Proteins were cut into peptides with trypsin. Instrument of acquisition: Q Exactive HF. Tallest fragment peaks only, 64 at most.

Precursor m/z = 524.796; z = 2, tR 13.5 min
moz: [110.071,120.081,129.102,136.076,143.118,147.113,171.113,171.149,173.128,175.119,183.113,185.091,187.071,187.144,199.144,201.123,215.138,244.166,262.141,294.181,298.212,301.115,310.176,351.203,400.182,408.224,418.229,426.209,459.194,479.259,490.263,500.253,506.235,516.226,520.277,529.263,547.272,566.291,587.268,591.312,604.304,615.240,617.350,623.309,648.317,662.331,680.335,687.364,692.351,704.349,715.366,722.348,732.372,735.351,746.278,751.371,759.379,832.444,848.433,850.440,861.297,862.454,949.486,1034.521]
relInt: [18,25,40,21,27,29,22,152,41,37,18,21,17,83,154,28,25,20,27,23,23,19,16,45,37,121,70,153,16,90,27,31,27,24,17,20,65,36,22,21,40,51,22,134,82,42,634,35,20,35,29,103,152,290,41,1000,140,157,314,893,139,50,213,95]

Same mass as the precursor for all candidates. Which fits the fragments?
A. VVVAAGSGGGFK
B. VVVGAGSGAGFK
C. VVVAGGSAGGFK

Choice C (VVVAGGSAGGFK). Matched fragment ions of the b and y series: 9 for A, 10 for B and 12 for C.

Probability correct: 99%
Labelled peaks:
ion	m/z
imm. F	120.081
y1-H2O	129.102
int VA-CO	143.118
y1	147.113
int VA	171.113
a2	171.149
b2	199.144
y2	294.181
b3	298.212
y3	351.203
y4	408.224
y5	479.259
y6	566.291
y7	623.309
y8-H2O	662.331
y8	680.335
y9	751.371
y10	850.440
Another precursor seems to contribute: VTLSTEGVDK/2 at m/z 524.78, with b2 201.123, y2 262.141, y4 418.229, y5 547.272, y6 648.317, y7 735.351, y8 848.433, y9 949.486